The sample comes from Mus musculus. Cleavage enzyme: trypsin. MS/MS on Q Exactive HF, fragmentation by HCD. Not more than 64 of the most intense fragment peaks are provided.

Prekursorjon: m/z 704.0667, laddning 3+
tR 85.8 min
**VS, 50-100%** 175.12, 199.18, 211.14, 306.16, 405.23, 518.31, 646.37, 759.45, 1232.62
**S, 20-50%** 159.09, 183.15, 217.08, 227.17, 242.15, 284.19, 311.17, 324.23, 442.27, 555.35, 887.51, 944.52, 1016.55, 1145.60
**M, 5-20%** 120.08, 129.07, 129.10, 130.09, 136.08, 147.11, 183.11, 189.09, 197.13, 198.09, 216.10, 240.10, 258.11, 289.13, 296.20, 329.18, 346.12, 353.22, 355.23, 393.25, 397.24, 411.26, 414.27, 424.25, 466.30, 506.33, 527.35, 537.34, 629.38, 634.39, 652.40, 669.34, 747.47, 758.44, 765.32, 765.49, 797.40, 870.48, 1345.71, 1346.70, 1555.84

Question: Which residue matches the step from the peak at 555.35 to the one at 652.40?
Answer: The distance between the peaks is 97.05, which fits the residue mass of proline (P), 97.05.

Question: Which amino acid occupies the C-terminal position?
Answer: That is arginine (R).

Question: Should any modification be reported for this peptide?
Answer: Negative.

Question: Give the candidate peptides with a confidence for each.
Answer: LLGASLPLLSEEQLQLVMR
Match confidence: near certain
Other candidates: none in contention

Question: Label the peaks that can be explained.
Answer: 129.07 -> int(GA) | 175.12 -> y1 | 183.15 -> int(LP-CO) | 189.09 -> int(SE-CO) | 198.09 -> int(GAS-H2O) | 199.18 -> a2 | 211.14 -> int(LP) | 216.10 -> int(GAS) | 217.08 -> int(SE) | 227.17 -> b2 | 240.10 -> int(EQ-H2O) | 242.15 -> int(QL) | 258.11 -> int(EQ) | 284.19 -> b3 | 289.13 -> y2-NH3 | 306.16 -> y2 | 324.23 -> int(LPL) | 329.18 -> int(LGAS) | 346.12 -> int(SEE) | 355.23 -> b4 | 405.23 -> y3 | 411.26 -> int(SLPL) | 414.27 -> a5 | 424.25 -> b5-H2O | 442.27 -> b5 | 518.31 -> y4 | 527.35 -> a6 | 537.34 -> b6-H2O | 555.35 -> b6 | 634.39 -> b7-H2O | 646.37 -> y5 | 652.40 -> b7 | 669.34 -> int(PLLSEE) | 747.47 -> b8-H2O | 759.45 -> y6 | 765.49 -> b8 | 870.48 -> y7-NH3 | 887.51 -> y7 | 1016.55 -> y8 | 1145.60 -> y9 | 1232.62 -> y10 | 1345.71 -> y11 | 1555.84 -> y13

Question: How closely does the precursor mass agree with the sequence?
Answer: -4.0 ppm, based on a calculated m/z of 704.0695.

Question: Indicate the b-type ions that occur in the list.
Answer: b2, b3, b4, b5, b6, b7 and b8.

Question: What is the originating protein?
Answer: Myb-binding protein 1A (Mybbp1a, Q7TPV4), residues 306 to 324.

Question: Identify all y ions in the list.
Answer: y1, y2, y3, y4, y5, y6, y7, y8, y9, y10, y11 and y13.